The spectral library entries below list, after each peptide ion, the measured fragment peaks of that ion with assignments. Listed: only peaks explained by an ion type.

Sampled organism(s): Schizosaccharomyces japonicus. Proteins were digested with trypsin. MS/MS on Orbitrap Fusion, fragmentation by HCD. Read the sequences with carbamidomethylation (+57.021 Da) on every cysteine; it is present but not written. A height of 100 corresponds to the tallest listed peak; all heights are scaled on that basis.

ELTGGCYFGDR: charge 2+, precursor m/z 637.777
175.12 8 y1
215.14 27 a2
216.10 6 TGG internal
225.12 9 b2-H2O
326.17 9 b3-H2O
347.17 21 y3
494.24 32 y4
657.30 48 y5
817.33 26 y6
874.35 45 y7
931.37 100 y8
1032.42 97 y9
Probability: 99%

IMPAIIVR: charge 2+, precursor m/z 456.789
141.10 4 PA-CO internal
169.10 8 PA internal
175.12 2 y1
217.14 23 a2
245.13 3 b2
282.18 5 PAI internal
334.73 28 y6 2+
387.27 8 y3
500.36 27 y4
571.39 26 y5
651.42 3 y6-NH3
668.45 100 y6
799.49 4 y7
Probability: 99%